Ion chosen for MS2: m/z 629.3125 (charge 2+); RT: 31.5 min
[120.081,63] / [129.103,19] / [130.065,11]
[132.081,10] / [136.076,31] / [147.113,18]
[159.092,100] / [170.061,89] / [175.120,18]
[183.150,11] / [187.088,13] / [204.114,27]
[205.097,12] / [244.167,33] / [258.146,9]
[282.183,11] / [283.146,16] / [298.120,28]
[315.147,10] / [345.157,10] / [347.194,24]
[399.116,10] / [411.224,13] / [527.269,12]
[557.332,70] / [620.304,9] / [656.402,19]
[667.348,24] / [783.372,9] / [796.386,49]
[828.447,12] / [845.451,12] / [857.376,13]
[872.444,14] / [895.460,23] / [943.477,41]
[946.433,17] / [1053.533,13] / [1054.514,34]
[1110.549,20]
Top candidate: WQN[+0.9840]GDVPIAEK
Assignment confidence: high
Mods: deamidation on N3; Chemical formula: C56H84N14O19; Calculated monoisotopic mass: 1256.6037 Da; Explained intensity: 45%; Bond coverage: 6 of 10; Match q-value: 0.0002; Protein match: Carnitine O-acetyltransferase, mitochondrial (CAT2, P32796); Taxon: Saccharomyces cerevisiae; Neutral mass: 1256.610 Da
Ion assignments:
m/z 129.103: y1-H2O
m/z 147.113: y1
m/z 159.092: imm(W)
m/z 258.146: y2-H2O
m/z 282.183: internal PIA
m/z 298.120: b2-NH3
m/z 315.147: b2
m/z 347.194: y3
m/z 411.224: internal PIAE
m/z 527.269: y10-H2O²⁺
m/z 557.332: y5
m/z 620.304: precursor-H2O²⁺
m/z 656.402: y6
m/z 828.447: y8
m/z 943.477: y9
m/z 1053.533: y10-H2O
m/z 1054.514: y10-NH3

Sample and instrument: Taxonomy: Saccharomyces cerevisiae. Recorded for this sample: material: mitochondria; genotype: fmp40 deletion; method: Orbitrap Exploris 480, DDA positive mode. Protein cleavage by trypsin. Which fragmentation method? HCD.